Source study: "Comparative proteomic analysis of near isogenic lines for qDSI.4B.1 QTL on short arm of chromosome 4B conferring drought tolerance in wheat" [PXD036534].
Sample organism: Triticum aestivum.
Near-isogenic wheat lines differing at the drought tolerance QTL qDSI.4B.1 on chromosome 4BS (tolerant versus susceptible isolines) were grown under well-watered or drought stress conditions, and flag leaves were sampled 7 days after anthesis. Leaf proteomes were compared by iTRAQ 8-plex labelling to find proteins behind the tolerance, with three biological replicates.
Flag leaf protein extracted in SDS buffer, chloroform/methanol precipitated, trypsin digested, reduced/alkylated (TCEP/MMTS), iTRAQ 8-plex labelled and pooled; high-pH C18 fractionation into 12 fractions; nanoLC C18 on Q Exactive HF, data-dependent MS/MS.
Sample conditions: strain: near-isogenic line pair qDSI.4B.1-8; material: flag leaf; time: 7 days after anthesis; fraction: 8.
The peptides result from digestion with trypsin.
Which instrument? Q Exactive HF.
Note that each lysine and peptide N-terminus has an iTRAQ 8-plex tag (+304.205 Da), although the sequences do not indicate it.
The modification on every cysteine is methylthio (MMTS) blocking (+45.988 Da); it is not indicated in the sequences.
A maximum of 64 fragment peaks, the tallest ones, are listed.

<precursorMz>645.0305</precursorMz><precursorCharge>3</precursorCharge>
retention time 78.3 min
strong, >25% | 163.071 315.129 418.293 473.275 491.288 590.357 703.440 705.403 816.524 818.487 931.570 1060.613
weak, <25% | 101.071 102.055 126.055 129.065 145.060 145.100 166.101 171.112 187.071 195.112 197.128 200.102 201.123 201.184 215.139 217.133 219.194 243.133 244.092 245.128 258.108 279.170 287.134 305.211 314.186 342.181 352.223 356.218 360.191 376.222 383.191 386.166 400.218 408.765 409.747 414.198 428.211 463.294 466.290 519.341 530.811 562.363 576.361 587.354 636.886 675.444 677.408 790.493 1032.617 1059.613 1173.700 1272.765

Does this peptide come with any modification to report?
None to report.

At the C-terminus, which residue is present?
Glycine (G).

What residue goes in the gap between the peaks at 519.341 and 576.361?
The observed gap, 57.020, agrees with the residue mass of glycine (G), 57.021.

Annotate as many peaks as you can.
y2 = 163.071; b1 = 418.293; b2 = 519.341; b3 = 576.361; b4 = 705.403; b5 = 818.487; b6 = 931.570; b7 = 1060.613; b8 = 1173.700; b9 = 1272.765; y2-H2O = 145.060; a4 = 677.408; a5 = 790.493; a7 = 1032.617; AG-CO internal = 101.071; AG internal = 129.065; VA internal = 171.112; GE internal = 187.071; AGA internal = 200.102; LS internal = 201.123; EI-CO internal = 215.139; EI internal = 243.133; GAD internal = 244.092; ADA internal = 258.108; AGAD internal = 315.129; EIL internal = 356.218; immonium E = 102.055; whole tag = 305.211

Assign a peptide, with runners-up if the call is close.
ITGEILEIVAGADALSG - near certain

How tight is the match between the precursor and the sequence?
The m/z calculates to 645.0314, so the error is -1.3 ppm.

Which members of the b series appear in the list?
b1, b2, b3, b4, b5, b6, b7, b8 and b9.

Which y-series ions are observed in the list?
y2.